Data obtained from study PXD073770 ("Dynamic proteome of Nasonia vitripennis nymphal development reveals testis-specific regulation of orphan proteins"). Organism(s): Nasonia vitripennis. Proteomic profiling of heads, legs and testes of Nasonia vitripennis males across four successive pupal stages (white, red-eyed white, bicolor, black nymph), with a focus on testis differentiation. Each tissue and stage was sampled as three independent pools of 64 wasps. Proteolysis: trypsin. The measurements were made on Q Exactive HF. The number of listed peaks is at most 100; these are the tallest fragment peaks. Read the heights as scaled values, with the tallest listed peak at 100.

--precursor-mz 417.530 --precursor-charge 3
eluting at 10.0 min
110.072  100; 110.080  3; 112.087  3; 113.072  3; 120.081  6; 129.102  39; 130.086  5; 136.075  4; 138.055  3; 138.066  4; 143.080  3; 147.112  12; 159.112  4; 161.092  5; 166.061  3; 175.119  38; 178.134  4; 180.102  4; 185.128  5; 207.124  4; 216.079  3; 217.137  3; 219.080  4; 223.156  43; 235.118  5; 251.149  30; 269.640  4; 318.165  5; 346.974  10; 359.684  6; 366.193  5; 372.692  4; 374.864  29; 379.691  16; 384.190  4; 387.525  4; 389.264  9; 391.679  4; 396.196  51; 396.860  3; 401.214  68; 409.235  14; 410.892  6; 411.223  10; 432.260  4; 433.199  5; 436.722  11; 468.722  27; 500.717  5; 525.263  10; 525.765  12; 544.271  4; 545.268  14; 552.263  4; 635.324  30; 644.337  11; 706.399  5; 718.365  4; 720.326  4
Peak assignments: y1 = 175.119, y3 = 401.214, y4^2 = 269.640, y5 = 635.324, y5^2 = 318.165, y6^2 = 391.679, y8^2 = 500.717, b2 = 251.149, b4^2 = 235.118, y3-NH3 = 384.190, y6-CH4SO = 718.365, y6-CH4SO^2 = 359.684, y8-CH4SO^2 = 468.722, a2 = 223.156, precursor-CH4SO^3 = 396.196, internal-LA = 185.128, internal-AM[+15.9949] = 219.080, imm H = 110.072, imm R-NH3 = 112.087
Assignment: HLAM[+15.9949]M[+15.9949]PHPER
Probability correct: 99%
Formula: C52H83N17O15S2
Explained intensity: 59%
Bonds covered: 6 of 9
Species: Nasonia vitripennis
Stretches of unproven order: H1-L2, A3-M4, P8-E9